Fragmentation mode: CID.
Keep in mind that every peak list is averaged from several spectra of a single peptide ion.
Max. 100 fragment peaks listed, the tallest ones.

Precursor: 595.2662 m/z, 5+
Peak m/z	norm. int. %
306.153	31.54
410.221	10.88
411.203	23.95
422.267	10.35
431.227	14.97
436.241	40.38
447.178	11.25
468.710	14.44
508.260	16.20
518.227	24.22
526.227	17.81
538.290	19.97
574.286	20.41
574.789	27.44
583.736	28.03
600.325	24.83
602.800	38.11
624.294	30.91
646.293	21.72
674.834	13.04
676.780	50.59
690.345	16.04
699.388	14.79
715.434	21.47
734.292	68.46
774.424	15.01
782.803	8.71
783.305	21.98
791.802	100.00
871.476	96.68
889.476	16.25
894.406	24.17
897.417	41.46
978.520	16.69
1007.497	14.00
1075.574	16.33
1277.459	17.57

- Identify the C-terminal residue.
  R, arginine.

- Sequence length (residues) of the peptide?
  27 residues long.

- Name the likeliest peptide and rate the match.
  {"KPPVHTSAASGGGGWDDWDDDFRPDMR": "99%"}

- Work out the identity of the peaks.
  306.153 y2
411.203 y6^2+
422.267 b4
431.227 internal PPVH
436.241 b9-H2O^2+
468.710 y7^2+
508.260 b11-H2O^2+
518.227 y4
526.227 y8^2+
574.286 b13^2+
574.789 b13^2+ 13C
583.736 y9^2+
602.800 b14^2+
676.780 y10^2+
734.292 y11^2+
782.803 y12-H2O^2+
783.305 y12-NH3^2+
791.802 y12^2+
871.476 b9-H2O
889.476 b9

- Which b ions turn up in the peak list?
  b4, b9, b13 and b14.

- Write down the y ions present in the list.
  y2, y4, y6, y7, y8, y9, y10, y11 and y12.